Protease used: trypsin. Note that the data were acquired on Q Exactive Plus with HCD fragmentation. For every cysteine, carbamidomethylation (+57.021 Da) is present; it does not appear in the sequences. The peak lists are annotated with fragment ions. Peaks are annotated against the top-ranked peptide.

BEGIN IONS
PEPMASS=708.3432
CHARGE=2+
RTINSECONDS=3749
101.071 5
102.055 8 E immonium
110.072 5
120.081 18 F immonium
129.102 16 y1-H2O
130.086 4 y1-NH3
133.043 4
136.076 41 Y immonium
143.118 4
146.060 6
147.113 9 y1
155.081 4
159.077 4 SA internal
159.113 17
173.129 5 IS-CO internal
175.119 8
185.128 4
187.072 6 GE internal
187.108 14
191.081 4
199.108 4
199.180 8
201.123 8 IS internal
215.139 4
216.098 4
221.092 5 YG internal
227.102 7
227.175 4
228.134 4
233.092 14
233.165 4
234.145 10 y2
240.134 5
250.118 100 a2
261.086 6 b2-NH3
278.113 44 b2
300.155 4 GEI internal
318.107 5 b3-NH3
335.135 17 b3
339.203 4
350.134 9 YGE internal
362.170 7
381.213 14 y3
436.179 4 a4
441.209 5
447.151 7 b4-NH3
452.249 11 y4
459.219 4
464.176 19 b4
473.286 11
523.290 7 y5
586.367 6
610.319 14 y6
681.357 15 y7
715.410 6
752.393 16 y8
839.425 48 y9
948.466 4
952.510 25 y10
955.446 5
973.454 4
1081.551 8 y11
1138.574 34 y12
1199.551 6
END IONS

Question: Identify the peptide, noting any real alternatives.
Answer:
* NYGEISAASAAFSK	high, 99%

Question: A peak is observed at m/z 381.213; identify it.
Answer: m/z 381.213 is labelled y3, which refers to the last 3 residues (FSK), charge 1+.